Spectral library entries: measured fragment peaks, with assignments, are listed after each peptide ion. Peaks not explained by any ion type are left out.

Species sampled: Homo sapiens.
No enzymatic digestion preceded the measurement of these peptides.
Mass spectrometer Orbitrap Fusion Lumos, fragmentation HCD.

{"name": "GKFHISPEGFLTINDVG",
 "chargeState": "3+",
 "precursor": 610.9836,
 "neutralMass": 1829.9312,
 "m_z": [110.071, 120.081, 157.097, 169.097, 175.108, 186.124, 343.161, 470.253, 550.781, 583.332, 607.322, 648.842, 657.845, 670.368, 705.384, 714.389, 771.409, 820.416, 828.925, 829.424, 953.488, 1100.552, 1213.631],
 "ab": [457, 1000, 97, 100, 126, 109, 186, 107, 184, 227, 451, 613, 585, 204, 277, 91, 144, 95, 262, 332, 91, 215, 210],
 "annotation": ["imm(H)", "imm(F)", "y2-H2O", "b2-NH3", "y2", "b2", "internal IND", "b4", "b10^2", "b5", "b11^2", "b12-H2O^2", "b12^2", "b6", "b13-H2O^2", "b13^2", "b14^2", "b15-NH3^2", "b15^2", "b15^2 M+1", "b9", "b10", "b11"]}
Probability: 99%

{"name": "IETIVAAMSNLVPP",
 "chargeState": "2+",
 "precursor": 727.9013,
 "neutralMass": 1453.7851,
 "m_z": [116.071, 213.123, 215.139, 344.182, 556.336, 609.362, 680.398, 698.410, 829.452, 1012.513, 1143.609],
 "ab": [62, 1000, 12, 32, 16, 12, 18, 18, 15, 30, 72],
 "annotation": ["y1", "y2", "a2", "b3", "b5", "b6-H2O", "b7-H2O", "b7", "b8", "b10-H2O", "b11"]}
Probability: 99%